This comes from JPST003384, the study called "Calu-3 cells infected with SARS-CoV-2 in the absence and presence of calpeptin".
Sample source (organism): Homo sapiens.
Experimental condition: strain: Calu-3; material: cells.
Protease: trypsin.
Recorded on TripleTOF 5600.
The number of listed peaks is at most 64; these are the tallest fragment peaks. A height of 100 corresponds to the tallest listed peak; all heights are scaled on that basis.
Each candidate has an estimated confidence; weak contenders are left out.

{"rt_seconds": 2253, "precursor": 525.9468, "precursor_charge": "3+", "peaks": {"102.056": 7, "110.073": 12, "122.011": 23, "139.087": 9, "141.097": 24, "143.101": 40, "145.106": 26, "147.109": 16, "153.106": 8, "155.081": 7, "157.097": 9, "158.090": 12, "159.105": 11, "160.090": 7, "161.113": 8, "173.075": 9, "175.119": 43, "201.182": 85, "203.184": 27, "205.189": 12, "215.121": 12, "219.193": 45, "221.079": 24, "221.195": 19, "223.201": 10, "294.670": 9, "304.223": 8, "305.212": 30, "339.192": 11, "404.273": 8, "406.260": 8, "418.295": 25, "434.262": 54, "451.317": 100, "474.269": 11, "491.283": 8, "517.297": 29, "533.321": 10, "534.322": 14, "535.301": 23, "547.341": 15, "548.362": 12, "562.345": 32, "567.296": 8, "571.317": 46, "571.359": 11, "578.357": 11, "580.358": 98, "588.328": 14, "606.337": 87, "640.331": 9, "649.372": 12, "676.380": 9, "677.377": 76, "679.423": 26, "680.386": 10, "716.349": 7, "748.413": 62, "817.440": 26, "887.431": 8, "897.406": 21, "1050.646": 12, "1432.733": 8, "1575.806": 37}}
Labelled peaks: 451.317 (y1), 580.358 (y2), 606.337 (b3), 677.377 (b4), 748.413 (b5), 562.345 (y2-H2O), 305.212 (tag ion), 517.297 (b2-H2O), 679.423 (y3), 535.301 (b2), 897.406 (b6), 588.328 (b3-H2O), 406.260 (a1), 102.056 (Imm-E)
Likeliest peptide: (+304.21)-ETAAAC(+45.99)VEK(+304.21) (confidence 99%)
Mods: an iTRAQ 8-plex tag on the N-terminus, methylthio (MMTS) blocking on C6 and an iTRAQ 8-plex tag on K9
Chemical formula: C52[13C]14H114N16[15N]2O21S2
Theoretical neutral mass: 1574.8258 Da
Error: -4.6 ppm
Backbone bonds with an ion: 7 of 8
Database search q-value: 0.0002
From protein: Translin (TSN, Q15631)
Protein's organism: Homo sapiens